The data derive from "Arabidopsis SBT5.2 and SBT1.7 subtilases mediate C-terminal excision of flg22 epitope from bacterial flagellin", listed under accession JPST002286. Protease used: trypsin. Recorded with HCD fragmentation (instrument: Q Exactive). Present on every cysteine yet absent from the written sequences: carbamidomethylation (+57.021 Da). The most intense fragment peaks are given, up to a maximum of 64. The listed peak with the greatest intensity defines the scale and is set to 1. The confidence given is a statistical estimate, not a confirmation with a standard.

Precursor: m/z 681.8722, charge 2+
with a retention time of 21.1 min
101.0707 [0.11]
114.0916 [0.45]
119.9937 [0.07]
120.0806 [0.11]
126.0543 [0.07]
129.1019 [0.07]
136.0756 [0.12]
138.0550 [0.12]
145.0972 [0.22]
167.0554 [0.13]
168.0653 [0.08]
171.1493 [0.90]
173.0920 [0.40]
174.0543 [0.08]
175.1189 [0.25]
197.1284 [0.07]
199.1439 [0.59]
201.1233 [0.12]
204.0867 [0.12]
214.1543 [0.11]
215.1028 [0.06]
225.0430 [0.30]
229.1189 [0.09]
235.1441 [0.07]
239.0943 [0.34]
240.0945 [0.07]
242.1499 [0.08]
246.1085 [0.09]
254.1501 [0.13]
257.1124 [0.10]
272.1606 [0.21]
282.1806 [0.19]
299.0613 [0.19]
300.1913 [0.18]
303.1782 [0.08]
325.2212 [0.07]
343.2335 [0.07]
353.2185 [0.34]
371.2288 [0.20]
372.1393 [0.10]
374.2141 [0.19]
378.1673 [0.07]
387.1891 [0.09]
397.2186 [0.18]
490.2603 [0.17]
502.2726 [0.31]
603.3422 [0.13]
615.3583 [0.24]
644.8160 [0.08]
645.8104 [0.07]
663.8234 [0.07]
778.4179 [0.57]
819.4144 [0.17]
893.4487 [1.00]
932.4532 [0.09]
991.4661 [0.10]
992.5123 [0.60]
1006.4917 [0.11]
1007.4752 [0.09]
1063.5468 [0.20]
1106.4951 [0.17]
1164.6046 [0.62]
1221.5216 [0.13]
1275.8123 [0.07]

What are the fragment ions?
175.12 = y1, 303.18 = y2, 374.21 = y3, 502.27 = y4, 615.36 = y5, 778.42 = y6, 893.45 = y7, 992.51 = y8, 1063.55 = y9, 1164.60 = y10, 199.14 = b2, 300.19 = b3, 371.23 = b4, 282.18 = b3-H2O, 353.22 = b4-H2O, 171.15 = a2, 343.23 = a4, 145.10 = internal-TA-CO, 173.09 = internal-TA, 201.12 = internal-VT, 214.15 = internal-IQ-CO, 215.10 = internal-VD, 242.15 = internal-IQ, 254.15 = internal-VTA-H2O, 272.16 = internal-VTA, 378.17 = internal-VDY, 387.19 = internal-TAVD, 101.07 = immonium Q, 136.08 = immonium Y

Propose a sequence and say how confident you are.
VVTAVDYIQAQR
Estimated confidence: almost certain, 99%